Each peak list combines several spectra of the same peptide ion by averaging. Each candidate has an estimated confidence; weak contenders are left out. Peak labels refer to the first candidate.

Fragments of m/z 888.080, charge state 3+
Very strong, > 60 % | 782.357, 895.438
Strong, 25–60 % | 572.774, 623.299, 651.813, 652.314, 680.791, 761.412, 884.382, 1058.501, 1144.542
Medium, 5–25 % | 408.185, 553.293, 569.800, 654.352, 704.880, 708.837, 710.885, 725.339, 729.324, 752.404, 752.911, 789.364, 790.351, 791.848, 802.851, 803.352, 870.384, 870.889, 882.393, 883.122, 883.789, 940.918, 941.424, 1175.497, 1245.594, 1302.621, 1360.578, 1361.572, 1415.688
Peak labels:
- 553.29: y5+
- 725.34: y7+
- 782.36: y8+
- 895.44: y9+
- 1058.50: y10+
- 1302.62: y12+
- 651.81: y12++
- 708.84: y13++
- 1175.50: b9+
- 1360.58: b11+
- 680.79: b11++
- 729.32: b12++
- 802.85: b13++
- 884.38: b14++
- 940.92: b15++
- 882.39: p-NH3+++
- 408.19: internal-PFY
- 652.31: y12++ isotope
- 803.35: b13++ isotope
- 941.42: b15++ isotope
- 1361.57: b11+ isotope
ID: WFSDHPEYLANPFYIGGDSYVGK
Posterior probability: 0.90
Other contenders: none close
Chemical formula: C127H168N28O36 | Intensity explained: 64% | Backbone bonds with an ion: 9 of 22

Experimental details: Species of origin: Zea mays. The spectra were recorded with CID fragmentation.